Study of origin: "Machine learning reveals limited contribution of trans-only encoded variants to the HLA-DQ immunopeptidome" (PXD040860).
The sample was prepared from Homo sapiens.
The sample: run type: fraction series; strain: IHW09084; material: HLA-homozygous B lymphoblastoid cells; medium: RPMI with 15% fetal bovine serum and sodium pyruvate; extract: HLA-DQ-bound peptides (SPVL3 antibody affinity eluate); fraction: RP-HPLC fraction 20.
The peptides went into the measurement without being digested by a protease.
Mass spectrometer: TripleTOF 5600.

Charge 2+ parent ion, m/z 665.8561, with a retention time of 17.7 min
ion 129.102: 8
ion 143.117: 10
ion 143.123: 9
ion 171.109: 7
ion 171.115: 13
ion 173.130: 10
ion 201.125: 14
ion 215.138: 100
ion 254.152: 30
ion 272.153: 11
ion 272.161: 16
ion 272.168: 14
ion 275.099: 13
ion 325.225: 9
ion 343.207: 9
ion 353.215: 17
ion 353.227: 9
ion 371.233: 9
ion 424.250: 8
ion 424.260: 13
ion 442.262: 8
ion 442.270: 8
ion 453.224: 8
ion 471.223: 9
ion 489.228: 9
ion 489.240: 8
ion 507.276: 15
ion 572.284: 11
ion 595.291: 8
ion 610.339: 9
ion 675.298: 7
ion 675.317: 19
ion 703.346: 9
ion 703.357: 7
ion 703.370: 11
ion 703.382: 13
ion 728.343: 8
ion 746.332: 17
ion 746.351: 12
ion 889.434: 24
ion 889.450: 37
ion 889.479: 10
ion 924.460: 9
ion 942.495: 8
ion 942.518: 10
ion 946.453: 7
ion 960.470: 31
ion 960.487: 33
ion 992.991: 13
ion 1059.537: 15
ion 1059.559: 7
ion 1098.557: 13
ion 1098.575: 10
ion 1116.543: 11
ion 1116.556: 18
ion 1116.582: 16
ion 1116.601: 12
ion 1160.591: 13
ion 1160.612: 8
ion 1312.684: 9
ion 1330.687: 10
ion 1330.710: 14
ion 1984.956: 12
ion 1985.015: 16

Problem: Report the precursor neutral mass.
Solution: 1329.698 Da. Working: subtract the proton mass 1.00728 from the m/z, then multiply by 2.

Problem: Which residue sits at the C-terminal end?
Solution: The residue is valine (V).

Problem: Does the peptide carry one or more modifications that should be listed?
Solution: No, none.

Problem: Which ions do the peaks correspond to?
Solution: 215.138 [y2 +PV], 703.357 [y7], 889.434 [y8 +W], 960.487 [y9 +A], 1059.537 [y10 +V], 1160.591 [y11 +T], 171.115 [b2 +AV], 272.161 [b3 +T], 371.233 [b4 +V], 442.270 [b5 +A], 942.495 [b9], 1116.556 [b11 +SS], 572.284 [y11-17^2], 254.152 [b3-18], 353.215 [b4-18], 424.260 [b5-18], 610.339 [b6-18], 1098.557 [b11-18], 143.117 [a2], 1330.687 [prec]

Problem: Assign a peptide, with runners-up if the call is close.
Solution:
1. AVTVAWKADSSPV, very high